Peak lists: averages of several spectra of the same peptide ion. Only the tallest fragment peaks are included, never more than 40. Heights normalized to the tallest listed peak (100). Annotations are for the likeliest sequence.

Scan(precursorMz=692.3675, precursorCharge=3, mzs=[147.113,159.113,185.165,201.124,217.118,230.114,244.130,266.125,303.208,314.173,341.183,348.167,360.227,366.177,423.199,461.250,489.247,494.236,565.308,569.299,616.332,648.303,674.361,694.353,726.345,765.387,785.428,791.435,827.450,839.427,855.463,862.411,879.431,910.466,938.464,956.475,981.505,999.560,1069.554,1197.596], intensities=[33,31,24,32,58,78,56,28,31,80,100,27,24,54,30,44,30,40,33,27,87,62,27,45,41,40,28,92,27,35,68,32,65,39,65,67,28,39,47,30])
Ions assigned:
mz,ion
147.113,y1
201.124,a2
266.125,internal HGA
348.167,b3-H2O
366.177,b3
423.199,b4
494.236,b5
616.332,y18+++
785.428,y7
791.435,y15++
855.463,y17++
862.411,b9
956.475,b19-NH3++
999.560,y9
Match: DIHGAPVGDTLTLARNPAEK (very likely)
Molecular formula: C89H147N27O30
Calculated monoisotopic mass: 2074.0807 Da
Explained intensity: 36%
Bond coverage: 8 of 19
Species: Escherichia coli
Residues the ladder does not order: D1-I2, P6-D9, T10-L11, T12-L13, A14-E19

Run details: Sample organism: Escherichia coli. Fragmented using HCD.